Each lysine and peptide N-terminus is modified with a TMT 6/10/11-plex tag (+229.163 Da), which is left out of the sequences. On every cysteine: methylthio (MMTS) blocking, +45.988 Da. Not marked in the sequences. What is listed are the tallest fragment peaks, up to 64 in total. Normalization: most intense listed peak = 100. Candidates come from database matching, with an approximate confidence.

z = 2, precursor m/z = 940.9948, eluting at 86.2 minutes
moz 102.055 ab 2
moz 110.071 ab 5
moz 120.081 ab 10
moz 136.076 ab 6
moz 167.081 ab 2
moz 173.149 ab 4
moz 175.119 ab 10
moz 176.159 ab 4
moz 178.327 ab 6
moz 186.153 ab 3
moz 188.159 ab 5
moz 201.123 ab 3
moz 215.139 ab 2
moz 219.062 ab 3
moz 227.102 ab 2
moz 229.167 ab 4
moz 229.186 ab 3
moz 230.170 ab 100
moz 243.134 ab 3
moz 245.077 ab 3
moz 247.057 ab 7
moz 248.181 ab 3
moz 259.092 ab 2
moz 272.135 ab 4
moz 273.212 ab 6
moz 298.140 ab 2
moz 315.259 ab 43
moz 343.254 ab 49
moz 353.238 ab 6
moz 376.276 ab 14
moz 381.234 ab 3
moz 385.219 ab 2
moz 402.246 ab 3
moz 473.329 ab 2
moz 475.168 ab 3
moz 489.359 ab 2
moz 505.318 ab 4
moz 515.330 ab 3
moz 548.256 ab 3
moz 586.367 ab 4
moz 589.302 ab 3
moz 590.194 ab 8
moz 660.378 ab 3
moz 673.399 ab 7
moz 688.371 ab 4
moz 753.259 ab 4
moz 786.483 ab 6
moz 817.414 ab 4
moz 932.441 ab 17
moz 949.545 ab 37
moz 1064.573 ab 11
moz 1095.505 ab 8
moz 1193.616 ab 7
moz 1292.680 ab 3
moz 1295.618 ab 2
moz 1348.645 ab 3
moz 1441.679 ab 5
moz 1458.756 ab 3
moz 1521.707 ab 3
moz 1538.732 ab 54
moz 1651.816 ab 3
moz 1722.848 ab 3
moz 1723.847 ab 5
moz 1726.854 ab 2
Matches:
1) LPCVEDYLSAILNR, probability 0.99
Molecular formula: C80[13C]4H138N19[15N]O24S2
Share of listed intensity explained: 79%
Bonds covered: 12 of 13
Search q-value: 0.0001
Protein: Albumin (Alb, P07724)
Residues: 470-483
Peak labels: 230.170: whole tag; 1538.732: y13; 343.254: b1; 315.259: a1; 949.545: y8; 932.441: b6; 1064.573: y9; 175.119: y1; 1095.505: b7; 590.194: PCVED internal; 247.057: PC internal; 1193.616: y10; 673.399: y6; 136.076: imm. Y; 786.483: y7; 1441.679: y12; 586.367: y5; 272.135: y2-NH3; 688.371: b4; 817.414: b5; 753.259: PCVEDY internal; 589.302: b3; 1292.680: y11; 219.062: PC-CO internal; 201.123: LS internal; 515.330: y4; 402.246: y3; 475.168: PCVE internal; 1348.645: b10-H2O; 660.378: a4; 245.077: ED internal; 1521.707: y13-NH3; 102.055: imm. E; 1295.618: b9; 385.219: y3-NH3

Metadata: The sample originates from Mus musculus. Cleaved with trypsin. The mass spectrometer used for acquisition was Orbitrap Fusion Lumos.